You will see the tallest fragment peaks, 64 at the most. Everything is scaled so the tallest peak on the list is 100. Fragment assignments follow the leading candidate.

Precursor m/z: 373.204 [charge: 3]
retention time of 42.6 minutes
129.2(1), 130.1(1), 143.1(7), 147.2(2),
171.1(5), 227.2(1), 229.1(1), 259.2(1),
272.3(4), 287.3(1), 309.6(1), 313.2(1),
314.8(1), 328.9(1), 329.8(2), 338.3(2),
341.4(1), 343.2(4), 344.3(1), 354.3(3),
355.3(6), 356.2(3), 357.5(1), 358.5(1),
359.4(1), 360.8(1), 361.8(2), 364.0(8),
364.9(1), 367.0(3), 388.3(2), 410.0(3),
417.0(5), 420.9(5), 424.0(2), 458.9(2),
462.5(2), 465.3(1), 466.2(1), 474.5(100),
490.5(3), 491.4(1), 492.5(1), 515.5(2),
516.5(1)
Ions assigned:
y2	272.3
y3	343.2
y4	490.5
y7^2	417.0
y8^2	474.5
b2	171.1
a2	143.1
y4 M+1	491.4
Shortlist: {"GLDVDKFAPR": 0.99}
Modified residues: none | Molecular formula: C50H80N14O15 | Share of listed intensity explained: 64% | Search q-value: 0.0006 | Precursor neutral mass: 1116.590 Da

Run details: This one is from Magallana gigas. The sample: material: gill mitochondria. The digestion used trypsin. MS2 fragmentation method: CID. MS2 resolution: low (0.5 m/z tolerance).